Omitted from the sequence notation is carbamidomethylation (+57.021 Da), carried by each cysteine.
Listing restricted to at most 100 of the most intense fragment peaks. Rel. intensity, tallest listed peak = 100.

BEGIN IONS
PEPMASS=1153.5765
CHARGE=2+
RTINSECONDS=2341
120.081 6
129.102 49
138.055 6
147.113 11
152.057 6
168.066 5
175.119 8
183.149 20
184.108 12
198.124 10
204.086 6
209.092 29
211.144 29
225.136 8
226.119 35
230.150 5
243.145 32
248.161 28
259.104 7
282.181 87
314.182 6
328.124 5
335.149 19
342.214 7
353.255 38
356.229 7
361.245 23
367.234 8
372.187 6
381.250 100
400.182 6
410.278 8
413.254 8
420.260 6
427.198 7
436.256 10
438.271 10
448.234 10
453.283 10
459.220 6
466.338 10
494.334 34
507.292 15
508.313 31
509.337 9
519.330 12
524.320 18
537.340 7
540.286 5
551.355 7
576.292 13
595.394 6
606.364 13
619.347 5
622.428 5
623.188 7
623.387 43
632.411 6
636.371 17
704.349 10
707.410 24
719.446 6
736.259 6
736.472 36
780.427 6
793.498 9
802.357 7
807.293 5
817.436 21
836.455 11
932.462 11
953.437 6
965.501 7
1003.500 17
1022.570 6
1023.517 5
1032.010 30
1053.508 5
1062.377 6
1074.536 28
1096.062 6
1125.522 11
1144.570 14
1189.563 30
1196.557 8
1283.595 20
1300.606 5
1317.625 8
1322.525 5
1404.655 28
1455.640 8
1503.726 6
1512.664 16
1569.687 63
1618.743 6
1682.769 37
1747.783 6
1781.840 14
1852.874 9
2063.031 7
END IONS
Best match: unidentified

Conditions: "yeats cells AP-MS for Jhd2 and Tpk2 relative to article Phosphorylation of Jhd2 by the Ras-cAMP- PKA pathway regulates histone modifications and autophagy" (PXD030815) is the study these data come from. Biological source: Saccharomyces cerevisiae. The sample: material: affinity-purified protein complexes from cell lysate; medium: YPD rich medium; time: grown to OD600 1.0; extract: anti-FLAG or IgG bead affinity purification, on-bead trypsin digest. The proteins were cleaved with trypsin. Precursors were fragmented using HCD; instrument: Q Exactive HF.